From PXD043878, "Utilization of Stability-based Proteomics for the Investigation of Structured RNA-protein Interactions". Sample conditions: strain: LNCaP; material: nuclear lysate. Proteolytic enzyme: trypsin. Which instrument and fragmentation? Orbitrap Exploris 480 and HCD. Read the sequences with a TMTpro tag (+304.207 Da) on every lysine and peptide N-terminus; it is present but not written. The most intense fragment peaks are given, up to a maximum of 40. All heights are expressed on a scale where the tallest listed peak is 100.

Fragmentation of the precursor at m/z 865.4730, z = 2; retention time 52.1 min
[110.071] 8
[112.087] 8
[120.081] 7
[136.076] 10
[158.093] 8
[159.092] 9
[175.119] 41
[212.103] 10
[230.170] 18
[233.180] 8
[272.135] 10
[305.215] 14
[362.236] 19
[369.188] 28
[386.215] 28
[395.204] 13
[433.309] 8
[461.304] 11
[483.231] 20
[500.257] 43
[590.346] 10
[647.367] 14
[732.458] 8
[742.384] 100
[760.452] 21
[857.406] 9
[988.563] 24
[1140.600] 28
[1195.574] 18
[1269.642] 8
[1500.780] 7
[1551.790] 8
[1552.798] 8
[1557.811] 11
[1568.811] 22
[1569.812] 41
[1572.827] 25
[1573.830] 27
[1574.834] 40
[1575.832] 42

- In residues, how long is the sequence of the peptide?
  Its length is 13 residues.

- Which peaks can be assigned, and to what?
  y1 = 175.12; y3 = 386.22; y4 = 500.26; y6 = 742.38; y7 = 857.41; y10 = 1140.60; y11 = 1269.64; b1 = 362.24; b2 = 461.30; b3 = 590.35; b4 = 647.37; b5 = 760.45; b7 = 988.56; y1-NH3 = 158.09; y2-NH3 = 272.14; y3-NH3 = 369.19; y4-NH3 = 483.23; a2 = 433.31; a5 = 732.46; internal NP = 212.10; imm. R-NH3 = 112.09; tag ion = 305.22

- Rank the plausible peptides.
    GVEGLIDIENPNR | 0.99

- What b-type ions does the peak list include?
  b1, b2, b3, b4, b5 and b7.

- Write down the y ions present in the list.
  y1, y3, y4, y6, y7, y10 and y11.

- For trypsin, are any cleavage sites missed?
  No site was missed.

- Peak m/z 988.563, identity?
  The ion b7 gives the peak at m/z 988.563; it corresponds to the first 7 residues (GVEGLID), charge 1+.